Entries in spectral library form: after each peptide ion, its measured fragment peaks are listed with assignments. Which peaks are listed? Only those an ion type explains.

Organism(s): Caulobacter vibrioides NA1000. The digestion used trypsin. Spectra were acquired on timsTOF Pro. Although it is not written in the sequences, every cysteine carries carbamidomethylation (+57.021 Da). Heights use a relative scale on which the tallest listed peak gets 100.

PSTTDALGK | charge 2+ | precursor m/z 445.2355
204.133 5 y2
317.213 8 y3
388.254 17 y4
389.168 14 internal TTDA
405.160 9 internal STTD
502.210 17 b5
503.283 33 y5
573.257 7 b6
604.326 31 y6
705.375 26 y7
725.343 11 b8-H2O
743.356 5 b8
774.399 13 y8-H2O
792.411 100 y8
Match confidence: 99%

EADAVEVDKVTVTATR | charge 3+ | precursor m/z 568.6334
244.128 6 internal DK
298.103 40 b3-H2O
300.153 5 internal AVE
329.190 5 y3-H2O
347.200 16 y3
369.143 33 b4-H2O
387.146 5 b4
415.180 9 internal DAVE
448.252 52 y4
468.211 20 b5-H2O
486.219 5 b5
525.615 7 y15^3+
545.313 26 y10^2+
547.320 47 y5
570.279 14 b11-H2O^2+
597.247 12 b6-H2O
609.837 82 y11^2+
648.367 100 y6
659.375 50 y12^2+
685.880 5 y13-H2O^2+
694.900 14 y13^2+
696.317 7 b7-H2O
747.435 53 y7
875.526 11 y8
990.557 46 y9
1038.508 14 b10-H2O
1200.655 51 y11-H2O
1503.796 61 y14
Match confidence: 99%